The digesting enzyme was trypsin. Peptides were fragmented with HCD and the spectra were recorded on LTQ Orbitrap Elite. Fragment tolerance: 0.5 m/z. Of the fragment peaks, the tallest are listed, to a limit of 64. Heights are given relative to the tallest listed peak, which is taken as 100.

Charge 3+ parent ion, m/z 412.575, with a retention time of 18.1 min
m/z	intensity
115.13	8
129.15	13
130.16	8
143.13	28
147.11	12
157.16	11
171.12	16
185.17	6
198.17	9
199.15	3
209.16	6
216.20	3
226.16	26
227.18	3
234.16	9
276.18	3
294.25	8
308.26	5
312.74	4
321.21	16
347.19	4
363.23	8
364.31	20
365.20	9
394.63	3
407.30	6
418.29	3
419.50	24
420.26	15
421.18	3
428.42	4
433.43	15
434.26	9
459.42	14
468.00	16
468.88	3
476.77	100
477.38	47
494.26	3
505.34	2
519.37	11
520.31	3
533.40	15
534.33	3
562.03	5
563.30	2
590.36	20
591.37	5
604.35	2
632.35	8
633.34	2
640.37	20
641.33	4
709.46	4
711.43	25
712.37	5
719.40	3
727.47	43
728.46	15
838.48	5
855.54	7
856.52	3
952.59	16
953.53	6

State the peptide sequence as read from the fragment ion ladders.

A precursor at m/z 412.575 with charge 3+ means a neutral mass of 1234.703 Da.

y ladder, starting at 19.018 for water plus a proton, read from the C-terminus:
y1 147.11: +128.09 = K/Q
y2 234.16: +87.05 = S
y3 321.21: +87.05 = S
y4 420.26: +99.05 = V
y5 519.37: +99.11 = V
y6 590.36: +70.99 = A
y7 727.47: +137.11 = H
y8 855.54: +128.07 = K/Q
y9 952.59: +97.05 = P
Last y -> MH+ (whole peptide): 283.12 = a gap that may be P + W (this step gives no order)

Result: <283.12>P(K/Q)HAVVSS(K/Q), incomplete where a mass is shown.

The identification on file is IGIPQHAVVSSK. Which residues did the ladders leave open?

Gap 283.12 -> IGI (283.190)
Peptide mass: 1234.703 Da (calculated).

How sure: 99%
Peak labels:
ion	m/z
y1-H2O	129.15
a2	143.13
y1	147.11
b2	171.12
y2-H2O	216.20
y2	234.16
y3	321.21
b4-H2O	363.23
y7^2+	364.31
y8-H2O^2+	419.50
y4	420.26
y4 isotope	421.18
y8^2+	428.42
y9-H2O^2+	468.00
y9^2+	476.77
y5	519.37
y5 isotope	520.31
y10^2+	533.40
y11^2+	562.03
y6	590.36
y6 isotope	591.37
y7-H2O	709.46
y7	727.47
y7 isotope	728.46
y8-NH3	838.48
y8	855.54
y8 isotope	856.52
y9	952.59
y9 isotope	953.53